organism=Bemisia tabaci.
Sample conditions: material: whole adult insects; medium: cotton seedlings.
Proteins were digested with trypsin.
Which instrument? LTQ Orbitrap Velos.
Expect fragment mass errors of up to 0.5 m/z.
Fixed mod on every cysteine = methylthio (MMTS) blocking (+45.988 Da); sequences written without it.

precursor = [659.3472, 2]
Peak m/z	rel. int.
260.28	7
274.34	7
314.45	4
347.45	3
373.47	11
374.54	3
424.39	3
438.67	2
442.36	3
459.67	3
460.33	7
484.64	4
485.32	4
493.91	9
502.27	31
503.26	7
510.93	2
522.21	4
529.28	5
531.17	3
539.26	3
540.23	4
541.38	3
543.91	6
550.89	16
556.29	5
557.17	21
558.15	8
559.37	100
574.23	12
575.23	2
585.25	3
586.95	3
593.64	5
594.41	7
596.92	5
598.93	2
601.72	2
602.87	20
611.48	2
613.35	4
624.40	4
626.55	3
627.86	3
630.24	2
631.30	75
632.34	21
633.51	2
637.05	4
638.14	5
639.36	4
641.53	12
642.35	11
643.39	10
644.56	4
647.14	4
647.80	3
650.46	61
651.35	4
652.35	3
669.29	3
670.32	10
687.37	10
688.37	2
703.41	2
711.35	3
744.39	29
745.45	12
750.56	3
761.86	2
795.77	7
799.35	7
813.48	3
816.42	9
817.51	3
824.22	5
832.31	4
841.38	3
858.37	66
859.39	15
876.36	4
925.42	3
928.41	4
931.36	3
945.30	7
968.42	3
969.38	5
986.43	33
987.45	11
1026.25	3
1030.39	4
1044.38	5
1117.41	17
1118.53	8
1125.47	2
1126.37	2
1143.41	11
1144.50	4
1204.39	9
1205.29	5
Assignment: ISMQNLEEVVR [99%]
Formula: C55H96N16O19S; Calculated mass: 1316.6758 Da; Precursor mass error: +3.0 ppm; Intensity explained: 73%; Bonds covered: 10 of 10; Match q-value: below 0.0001; Measured neutral mass: 1316.680 Da; Order taken from the database: none
Ions assigned: 373.47 y3 | 502.27 y4 | 631.30 y5 | 744.39 y6 | 858.37 y7 | 986.43 y8 | 493.91 y8^2+ | 1117.41 y9 | 559.37 y9^2+ | 1204.39 y10 | 602.87 y10^2+ | 460.33 b4 | 574.23 b5 | 687.37 b6 | 816.42 b7 | 945.30 b8 | 1044.38 b9 | 1143.41 b10 | 613.35 y5-H2O | 841.38 y7-NH3 | 556.29 b5-H2O | 557.17 b5-NH3 | 669.29 b6-H2O | 670.32 b6-NH3 | 799.35 b7-NH3 | 928.41 b8-NH3 | 1125.47 b10-H2O | 650.46 precursor-H2O^2+ | 374.54 y3 isotope | 503.26 y4 isotope | 558.15 b5-NH3 isotope | 575.23 b5 isotope | 632.34 y5 isotope | 688.37 b6 isotope | 745.45 y6 isotope | 817.51 b7 isotope | 859.39 y7 isotope | 987.45 y8 isotope | 1118.53 y9 isotope | 1144.50 b10 isotope | 1205.29 y10 isotope